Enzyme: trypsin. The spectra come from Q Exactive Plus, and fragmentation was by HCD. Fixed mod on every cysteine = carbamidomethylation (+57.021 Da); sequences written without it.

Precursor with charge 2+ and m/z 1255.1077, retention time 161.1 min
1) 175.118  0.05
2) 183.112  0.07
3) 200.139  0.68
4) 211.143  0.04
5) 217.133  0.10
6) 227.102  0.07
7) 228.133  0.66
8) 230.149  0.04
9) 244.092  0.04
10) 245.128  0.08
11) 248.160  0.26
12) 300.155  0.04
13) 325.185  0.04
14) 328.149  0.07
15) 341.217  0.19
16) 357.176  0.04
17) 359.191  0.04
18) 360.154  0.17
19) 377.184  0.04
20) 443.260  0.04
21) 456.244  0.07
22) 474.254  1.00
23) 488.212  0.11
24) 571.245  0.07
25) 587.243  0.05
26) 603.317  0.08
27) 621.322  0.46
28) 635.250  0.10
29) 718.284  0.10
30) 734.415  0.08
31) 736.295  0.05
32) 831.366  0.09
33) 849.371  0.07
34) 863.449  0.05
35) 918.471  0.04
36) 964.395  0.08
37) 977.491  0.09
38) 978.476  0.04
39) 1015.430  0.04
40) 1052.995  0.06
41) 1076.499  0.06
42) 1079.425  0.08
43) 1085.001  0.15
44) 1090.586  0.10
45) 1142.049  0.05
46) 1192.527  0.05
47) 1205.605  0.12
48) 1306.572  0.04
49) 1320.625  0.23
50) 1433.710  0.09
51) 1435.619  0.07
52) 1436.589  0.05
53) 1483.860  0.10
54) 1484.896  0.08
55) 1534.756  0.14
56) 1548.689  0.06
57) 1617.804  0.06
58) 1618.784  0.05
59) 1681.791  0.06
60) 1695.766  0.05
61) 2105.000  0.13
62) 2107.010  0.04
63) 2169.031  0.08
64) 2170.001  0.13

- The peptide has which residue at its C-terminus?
  Lysine, written K.

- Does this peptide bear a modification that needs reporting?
  Yes. Modification list: oxidation on M8.

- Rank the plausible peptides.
  NIIPFDQM(ox)TIDDLNEIFPETK - 99%

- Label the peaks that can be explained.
  - y4, 474.254
- a2, 200.139
- b2, 228.133
- y5, 621.322
- y2, 248.160
- y11, 1320.625
- b3, 341.217
- internal PFD, 360.154
- y18++, 1085.001
- y13, 1534.756
- y18-CH4SO, 2105.000
- y10, 1205.605
- internal PFDQ, 488.212
- internal PFDQM(ox), 635.250
- y9, 1090.586
- internal PF-CO, 217.133
- y12, 1433.710
- y8, 977.491
- internal PF, 245.128
- y4-H2O, 456.244
- internal PE, 227.102
- internal PET, 328.149
- y14-CH4SO, 1617.804
- b9, 1076.499
- y14, 1681.791
- internal PFDQM(ox)T, 736.295
- y7, 863.449
- internal DQ, 244.092
- internal IP, 211.143
- internal LNE, 357.176
- y2-H2O, 230.149
- y3-H2O, 359.191

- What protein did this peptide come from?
  ATP synthase peripheral stalk subunit d, mitochondrial (Atp5pd, Q9DCX2), residues 124 to 144.

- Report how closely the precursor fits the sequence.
  Theoretical m/z = 1255.1120, thus error = -3.4 ppm.

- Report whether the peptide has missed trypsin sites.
  None.

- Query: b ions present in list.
  b2, b3 and b9.